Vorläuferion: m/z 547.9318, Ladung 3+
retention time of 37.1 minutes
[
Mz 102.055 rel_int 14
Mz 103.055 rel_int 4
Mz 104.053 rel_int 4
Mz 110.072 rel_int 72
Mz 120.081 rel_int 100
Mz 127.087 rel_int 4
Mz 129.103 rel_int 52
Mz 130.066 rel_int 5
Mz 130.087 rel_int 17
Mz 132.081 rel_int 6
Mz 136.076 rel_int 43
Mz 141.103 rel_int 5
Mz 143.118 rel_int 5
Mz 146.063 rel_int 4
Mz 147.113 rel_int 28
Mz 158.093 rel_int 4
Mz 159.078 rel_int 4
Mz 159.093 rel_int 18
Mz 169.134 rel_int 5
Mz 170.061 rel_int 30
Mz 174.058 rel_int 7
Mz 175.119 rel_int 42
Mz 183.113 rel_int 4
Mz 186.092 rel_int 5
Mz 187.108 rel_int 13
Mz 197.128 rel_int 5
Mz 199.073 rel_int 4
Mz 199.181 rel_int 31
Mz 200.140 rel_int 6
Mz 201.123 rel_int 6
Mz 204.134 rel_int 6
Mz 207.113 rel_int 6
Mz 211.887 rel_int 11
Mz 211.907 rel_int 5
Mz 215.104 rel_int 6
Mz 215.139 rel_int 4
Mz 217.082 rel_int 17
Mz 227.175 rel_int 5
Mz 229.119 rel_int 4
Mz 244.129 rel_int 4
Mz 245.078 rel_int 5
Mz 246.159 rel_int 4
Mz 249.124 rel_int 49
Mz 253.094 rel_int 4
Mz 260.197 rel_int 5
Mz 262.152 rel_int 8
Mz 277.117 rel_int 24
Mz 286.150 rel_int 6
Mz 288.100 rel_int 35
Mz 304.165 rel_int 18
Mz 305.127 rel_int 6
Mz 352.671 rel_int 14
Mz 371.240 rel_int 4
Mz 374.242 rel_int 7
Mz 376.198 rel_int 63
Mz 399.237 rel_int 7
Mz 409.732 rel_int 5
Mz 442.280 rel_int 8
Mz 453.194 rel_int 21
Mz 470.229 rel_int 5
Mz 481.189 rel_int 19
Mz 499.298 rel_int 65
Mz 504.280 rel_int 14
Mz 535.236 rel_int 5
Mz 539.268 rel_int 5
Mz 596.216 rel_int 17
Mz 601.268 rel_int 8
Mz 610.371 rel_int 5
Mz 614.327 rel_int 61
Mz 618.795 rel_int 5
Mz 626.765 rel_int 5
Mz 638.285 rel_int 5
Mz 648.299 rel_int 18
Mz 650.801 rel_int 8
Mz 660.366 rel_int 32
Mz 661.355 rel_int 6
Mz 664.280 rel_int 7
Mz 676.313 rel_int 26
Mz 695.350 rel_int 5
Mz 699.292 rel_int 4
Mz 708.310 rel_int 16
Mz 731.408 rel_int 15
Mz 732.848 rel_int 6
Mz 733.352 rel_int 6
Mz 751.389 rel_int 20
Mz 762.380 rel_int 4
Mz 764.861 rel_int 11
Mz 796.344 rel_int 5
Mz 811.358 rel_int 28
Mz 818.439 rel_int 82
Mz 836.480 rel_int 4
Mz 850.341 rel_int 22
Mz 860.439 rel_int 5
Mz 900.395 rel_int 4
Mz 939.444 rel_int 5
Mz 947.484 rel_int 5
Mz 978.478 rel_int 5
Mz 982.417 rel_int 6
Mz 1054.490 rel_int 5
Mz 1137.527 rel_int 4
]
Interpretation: ILDVM(+15.99)DKYTNEER
Confidence in the match: almost certain, 99%
Molecular formula: C69H112N18O26S
Mass error: +1.2 ppm
Backbone bonds with an ion: 10 of 12
Protein's organism: Clostridioides difficile
Order taken from the database: T9-E11
Marked peaks: 136.076 Y immonium, 175.119 y1, 199.181 a2, 811.358 y6, 676.313 y11-CH4SO²⁺, 648.299 y5, 304.165 y2, 708.310 y11²⁺, 102.055 E immonium, 764.861 y12²⁺, 601.268 y9²⁺, 650.801 y10²⁺, 286.150 y2-H2O, 539.268 b9-H2O²⁺, 939.444 y7, 1054.490 y8, 470.229 y7²⁺, 618.795 y10-CH4SO²⁺, 227.175 b2, 104.053 M immonium, 1137.527 y9-CH4SO, 158.093 y1-NH3, 699.292 y11-H2O²⁺
Another precursor seems to contribute: FESAGVIESR/2 at m/z 547.78, with 262.152 y2, 277.117 b2, 504.280 y4, 660.366 y6, 731.408 y7, 818.439 y8, 947.484 y9

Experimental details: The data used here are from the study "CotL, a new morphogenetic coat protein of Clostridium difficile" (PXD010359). The sample originates from Clostridioides difficile 630. The sample: strain: 630; material: spores; extract: total spore proteins, urea 8 M. Proteins were proteolysed with trypsin. Acquisition: HCD on Q Exactive HF.